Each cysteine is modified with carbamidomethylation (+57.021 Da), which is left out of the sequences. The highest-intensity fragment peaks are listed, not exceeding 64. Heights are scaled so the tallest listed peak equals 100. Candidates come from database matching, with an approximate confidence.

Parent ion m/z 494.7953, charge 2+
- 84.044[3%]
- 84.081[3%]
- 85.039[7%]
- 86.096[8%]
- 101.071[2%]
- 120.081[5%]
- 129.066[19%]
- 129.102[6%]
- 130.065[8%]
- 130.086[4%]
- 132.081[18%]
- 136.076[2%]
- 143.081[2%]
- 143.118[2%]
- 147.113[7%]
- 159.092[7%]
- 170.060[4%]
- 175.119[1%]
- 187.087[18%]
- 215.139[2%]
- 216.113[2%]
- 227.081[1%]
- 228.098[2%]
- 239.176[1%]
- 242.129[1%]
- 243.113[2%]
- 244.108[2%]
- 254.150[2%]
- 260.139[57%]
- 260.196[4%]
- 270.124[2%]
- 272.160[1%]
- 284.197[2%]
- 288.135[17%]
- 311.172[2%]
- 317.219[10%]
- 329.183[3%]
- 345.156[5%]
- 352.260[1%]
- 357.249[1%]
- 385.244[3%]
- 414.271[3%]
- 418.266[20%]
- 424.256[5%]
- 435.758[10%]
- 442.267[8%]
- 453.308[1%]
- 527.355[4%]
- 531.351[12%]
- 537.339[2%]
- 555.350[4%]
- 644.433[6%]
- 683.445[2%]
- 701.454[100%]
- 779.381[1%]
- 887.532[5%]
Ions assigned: 147.113 -> y1 +K, 260.196 -> y2 +L, 317.219 -> y3 +G, 418.266 -> y4 +T, 531.351 -> y5 +I, 644.433 -> y6 +L, 701.454 -> y7 +G, 887.532 -> y8 +W, 288.135 -> b2 +TW, 345.156 -> b3 +G, 129.102 -> y1-H2O, 130.086 -> y1-NH3, 683.445 -> y7-H2O, 435.758 -> y8-NH3 2+, 270.124 -> b2-H2O, 260.139 -> a2, 215.139 -> int IT, 216.113 -> int WG-CO, 244.108 -> int WG, 254.150 -> int ITG-H2O, 272.160 -> int ITG, 284.197 -> int GLI, 385.244 -> int GLIT, 84.081 -> imm(K-NH3), 86.096 -> imm(L/I), 159.092 -> imm(W)
Best candidate: TWGLITGLK [99%]
Chemical formula: C47H77N11O12; Monoisotopic mass: 987.5753 Da; Precursor mass error: +0.7 ppm; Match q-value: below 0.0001; Residues whose order the peaks leave open: none

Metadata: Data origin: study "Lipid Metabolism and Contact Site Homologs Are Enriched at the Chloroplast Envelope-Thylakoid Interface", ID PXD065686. Species sampled: Lathyrus oleraceus. Recorded for this sample: material: chloroplast membrane fraction; extract: sucrose gradient membrane fraction, in-gel tryptic digest. The proteins had been digested by trypsin. Acquired on Orbitrap Eclipse.